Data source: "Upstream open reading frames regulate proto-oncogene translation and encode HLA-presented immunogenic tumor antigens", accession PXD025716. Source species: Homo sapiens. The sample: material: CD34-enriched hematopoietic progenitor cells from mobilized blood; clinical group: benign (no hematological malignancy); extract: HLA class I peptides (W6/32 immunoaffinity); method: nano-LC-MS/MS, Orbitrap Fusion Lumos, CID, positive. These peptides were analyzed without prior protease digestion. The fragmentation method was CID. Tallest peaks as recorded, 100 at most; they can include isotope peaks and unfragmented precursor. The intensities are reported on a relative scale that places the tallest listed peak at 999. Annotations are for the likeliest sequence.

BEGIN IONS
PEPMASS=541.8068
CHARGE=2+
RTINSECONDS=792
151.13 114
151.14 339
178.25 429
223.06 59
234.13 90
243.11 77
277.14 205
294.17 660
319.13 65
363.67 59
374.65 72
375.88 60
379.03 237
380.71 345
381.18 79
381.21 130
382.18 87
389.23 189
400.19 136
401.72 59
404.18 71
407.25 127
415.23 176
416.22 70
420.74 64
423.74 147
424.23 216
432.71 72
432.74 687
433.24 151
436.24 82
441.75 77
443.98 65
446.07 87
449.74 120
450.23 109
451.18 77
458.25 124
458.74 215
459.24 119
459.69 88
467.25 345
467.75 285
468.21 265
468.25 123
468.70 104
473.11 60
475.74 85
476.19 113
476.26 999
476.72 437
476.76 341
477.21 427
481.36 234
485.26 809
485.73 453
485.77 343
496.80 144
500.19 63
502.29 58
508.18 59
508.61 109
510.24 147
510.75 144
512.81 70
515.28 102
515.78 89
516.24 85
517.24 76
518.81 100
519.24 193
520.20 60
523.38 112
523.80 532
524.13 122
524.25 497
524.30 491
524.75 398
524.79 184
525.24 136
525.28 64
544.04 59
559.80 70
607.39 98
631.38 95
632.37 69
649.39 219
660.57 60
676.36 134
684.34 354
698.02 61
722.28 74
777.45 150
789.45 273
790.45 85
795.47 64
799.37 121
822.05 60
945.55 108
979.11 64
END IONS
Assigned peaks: 277.14 (b2-NH3), 294.17 (b2), 380.71 (b6-NH3++), 381.21 (b6-NH3++ 13C), 389.23 (b6++), 407.25 (b3), 416.22 (y4-H2O), 423.74 (b7-H2O++), 424.23 (b7-NH3++), 432.74 (b7++), 433.24 (b7++ 13C), 467.25 (b8-H2O++), 467.75 (b8-NH3++), 468.25 (b8-NH3++ 13C), 476.26 (b8++), 476.76 (b8++ 13C), 631.38 (b5-H2O), 632.37 (b5-NH3), 649.39 (b5), 676.36 (y6), 777.45 (b6), 789.45 (y7), 790.45 (y7 13C), 945.55 (y8)
Top hit: HRLKNQSSL - confident
Modified residues: none
Precursor error: -0.2 ppm
Backbone bonds with an ion: 7 of 8
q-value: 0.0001
Source protein: Chromodomain-helicase-DNA-binding protein 1-like (CHD1L, Q86WJ1)
Position in protein: 177-185
Species: Homo sapiens
Precursor neutral mass: 1081.599 Da
Order taken from the database: K4-N5